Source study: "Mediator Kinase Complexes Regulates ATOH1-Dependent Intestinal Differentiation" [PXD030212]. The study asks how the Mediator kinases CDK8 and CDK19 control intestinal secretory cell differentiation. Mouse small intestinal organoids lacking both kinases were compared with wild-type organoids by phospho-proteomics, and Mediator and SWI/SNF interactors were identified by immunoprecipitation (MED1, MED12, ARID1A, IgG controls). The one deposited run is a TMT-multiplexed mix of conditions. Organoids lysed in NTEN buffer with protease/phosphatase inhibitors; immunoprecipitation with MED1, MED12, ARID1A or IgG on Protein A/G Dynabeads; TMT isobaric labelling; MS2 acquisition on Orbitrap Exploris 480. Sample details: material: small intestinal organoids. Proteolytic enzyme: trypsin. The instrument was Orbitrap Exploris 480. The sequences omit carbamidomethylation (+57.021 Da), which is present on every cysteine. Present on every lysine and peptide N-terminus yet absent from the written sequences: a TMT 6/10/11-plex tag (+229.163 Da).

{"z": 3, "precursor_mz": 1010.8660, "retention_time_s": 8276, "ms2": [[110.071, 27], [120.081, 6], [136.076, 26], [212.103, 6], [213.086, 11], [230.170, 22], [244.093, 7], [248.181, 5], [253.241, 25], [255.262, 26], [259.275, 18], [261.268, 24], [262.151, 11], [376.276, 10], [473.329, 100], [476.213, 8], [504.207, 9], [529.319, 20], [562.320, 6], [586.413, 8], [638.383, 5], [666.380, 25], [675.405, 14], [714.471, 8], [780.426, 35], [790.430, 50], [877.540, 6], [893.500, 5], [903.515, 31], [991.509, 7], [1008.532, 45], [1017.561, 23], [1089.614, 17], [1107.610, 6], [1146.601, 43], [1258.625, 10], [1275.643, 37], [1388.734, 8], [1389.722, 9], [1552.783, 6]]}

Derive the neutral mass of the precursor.
With 1.00728 as the proton mass, (m/z − 1.00728) × 3 = 3029.576 Da.

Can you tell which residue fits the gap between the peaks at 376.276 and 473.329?
Delta = 97.053; match: proline (P) (residue mass 97.053).

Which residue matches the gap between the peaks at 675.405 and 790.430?
The residue mass of aspartate (D) is 115.027, which matches the gap of 115.025.

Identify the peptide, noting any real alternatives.
- FQGLDLNEELYLGGYPDYGAIPK: near certain, 99%

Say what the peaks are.
376.28  y1
473.33  y2
586.41  y3
714.47  y5
877.54  y6
1089.61  y8
562.32  b3
675.41  b4
790.43  b5
903.52  b6
1017.56  b7
1146.60  b8
1275.64  b9
1388.73  b10
1258.63  b9-NH3
213.09  int. PD
244.09  int. NE
504.21  int. PDYGA
120.08  imm F
136.08  imm Y
230.17  tag ion